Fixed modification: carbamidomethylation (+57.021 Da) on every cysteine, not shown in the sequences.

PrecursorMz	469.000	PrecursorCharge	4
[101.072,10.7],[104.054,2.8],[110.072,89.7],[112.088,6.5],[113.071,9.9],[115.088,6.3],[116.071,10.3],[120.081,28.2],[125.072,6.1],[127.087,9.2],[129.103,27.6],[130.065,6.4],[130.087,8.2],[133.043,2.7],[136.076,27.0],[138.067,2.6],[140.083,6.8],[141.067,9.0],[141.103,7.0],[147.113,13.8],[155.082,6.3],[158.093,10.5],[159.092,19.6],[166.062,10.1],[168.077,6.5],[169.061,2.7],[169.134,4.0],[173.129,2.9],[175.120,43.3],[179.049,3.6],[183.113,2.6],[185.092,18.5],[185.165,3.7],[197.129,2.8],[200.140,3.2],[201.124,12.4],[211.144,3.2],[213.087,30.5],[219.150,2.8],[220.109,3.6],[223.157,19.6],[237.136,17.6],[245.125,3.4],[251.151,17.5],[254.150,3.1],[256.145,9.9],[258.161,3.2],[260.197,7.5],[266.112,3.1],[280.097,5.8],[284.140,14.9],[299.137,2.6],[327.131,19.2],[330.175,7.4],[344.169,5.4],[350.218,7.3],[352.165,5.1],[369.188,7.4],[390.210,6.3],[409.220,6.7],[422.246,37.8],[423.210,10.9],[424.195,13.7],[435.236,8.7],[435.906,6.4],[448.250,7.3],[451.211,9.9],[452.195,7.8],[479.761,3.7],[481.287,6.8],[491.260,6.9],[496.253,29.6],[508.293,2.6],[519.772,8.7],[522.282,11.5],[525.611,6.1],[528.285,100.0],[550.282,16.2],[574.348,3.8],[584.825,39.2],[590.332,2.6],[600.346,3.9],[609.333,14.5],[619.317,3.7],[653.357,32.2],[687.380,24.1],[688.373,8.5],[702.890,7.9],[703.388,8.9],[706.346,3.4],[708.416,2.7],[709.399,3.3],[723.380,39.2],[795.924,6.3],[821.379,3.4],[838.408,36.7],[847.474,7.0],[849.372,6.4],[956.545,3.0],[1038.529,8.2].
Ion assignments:
a1: 101.07
imm H: 110.07
imm R-NH3: 112.09
int(GP-CO): 127.09
int(GP): 155.08
a2: 158.09
imm W: 159.09
b2-H2O: 168.08
b2-NH3: 169.06
int(PV-CO): 169.13
int(VT-CO): 173.13
y1: 175.12
int(VT-H2O): 183.11
int(PD-CO): 185.09
int(PV): 197.13
int(VT): 201.12
int(LP): 211.14
int(PD): 213.09
int(HL-CO): 223.16
int(VH): 237.14
int(HL): 251.15
int(PW-CO): 256.15
b3-NH3: 266.11
int(PW): 284.14
b6-H2O++: 344.17
int(VHL): 350.22
int(PDR): 369.19
y3: 390.21
y7++: 422.25
y11+++: 435.91
b4-H2O: 451.21
b4-NH3: 452.20
y8++: 479.76
y4: 491.26
y9-NH3++: 519.77
y9++: 528.29
b5-H2O: 550.28
y10++: 584.83
y5: 590.33
y11++: 653.36
y6: 687.38
y12++: 702.89
y12++ isotope: 703.39
y13++: 795.92
y9-NH3: 1038.53
Match: QGPWVHLPDRPVTSQR
P(correct): 0.99
Matched intensity: 59%
Bond coverage: 12 of 15
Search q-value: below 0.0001
From protein: Large ribosomal subunit protein uL22m (mrpl22, Q7S5N0)
Location: 344-359
Measured neutral mass: 1871.971 Da
Residues the ladder does not order: Q1-P3, S14-Q15

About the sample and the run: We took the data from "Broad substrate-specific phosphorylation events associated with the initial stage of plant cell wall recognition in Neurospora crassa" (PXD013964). Source organism: Neurospora crassa. Sample details: strain: FGSC 2489; genotype: wild type; medium: Vogel's salts, pre-grown on 2% sucrose; treatment: cellobiose; dose: 0.5%; time: 2 minute. Digestion protease: trypsin. MS used: Q Exactive.